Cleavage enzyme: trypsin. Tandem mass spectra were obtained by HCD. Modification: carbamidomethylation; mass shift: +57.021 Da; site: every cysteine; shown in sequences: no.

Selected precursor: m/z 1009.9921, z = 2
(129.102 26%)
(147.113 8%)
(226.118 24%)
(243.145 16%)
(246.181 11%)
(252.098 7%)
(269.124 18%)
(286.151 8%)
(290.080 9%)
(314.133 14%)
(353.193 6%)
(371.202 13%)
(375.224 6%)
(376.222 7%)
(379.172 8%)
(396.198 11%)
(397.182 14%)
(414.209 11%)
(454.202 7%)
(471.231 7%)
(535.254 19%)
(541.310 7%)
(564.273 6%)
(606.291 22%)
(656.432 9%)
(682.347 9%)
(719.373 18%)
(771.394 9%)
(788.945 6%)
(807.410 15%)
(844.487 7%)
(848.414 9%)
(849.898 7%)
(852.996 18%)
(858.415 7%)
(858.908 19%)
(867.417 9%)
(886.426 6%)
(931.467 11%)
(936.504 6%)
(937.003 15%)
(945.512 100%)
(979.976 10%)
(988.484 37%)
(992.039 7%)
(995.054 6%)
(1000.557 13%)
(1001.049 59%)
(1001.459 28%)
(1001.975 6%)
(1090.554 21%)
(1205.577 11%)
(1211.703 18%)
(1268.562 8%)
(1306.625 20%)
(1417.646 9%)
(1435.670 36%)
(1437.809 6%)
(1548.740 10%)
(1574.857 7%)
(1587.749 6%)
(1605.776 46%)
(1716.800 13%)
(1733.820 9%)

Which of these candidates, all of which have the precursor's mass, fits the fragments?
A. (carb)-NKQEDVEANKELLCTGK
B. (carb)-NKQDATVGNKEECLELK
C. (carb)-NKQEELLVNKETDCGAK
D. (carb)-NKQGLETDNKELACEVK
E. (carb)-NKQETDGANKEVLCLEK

It is D, (carb)-NKQGLETDNKELACEVK. The counts of b and y ions that match are 7 for A, 7 for B, 7 for C, 19 for D and 7 for E.

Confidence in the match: 99%
Peak assignments: y1-H2O+ (129.102) | y1+ (147.113) | int. NK (243.145) | y2+ (246.181) | b2-NH3+ (269.124) | b2+ (286.151) | int. CE (290.080) | y3+ (375.224) | b3-H2O+ (396.198) | b3-NH3+ (397.182) | b3+ (414.209) | b4-NH3+ (454.202) | b4+ (471.231) | y4+ (535.254) | y5+ (606.291) | y6+ (719.373) | y7+ (848.414) | y15-H2O++ (858.415) | y15-NH3++ (858.908) | y15++ (867.417) | y16++ (931.467) | y9+ (1090.554) | y10+ (1205.577) | y11+ (1306.625) | y12-H2O+ (1417.646) | y12+ (1435.670) | y13+ (1548.740) | y14-H2O+ (1587.749) | y14+ (1605.776) | y15-NH3+ (1716.800) | y15+ (1733.820)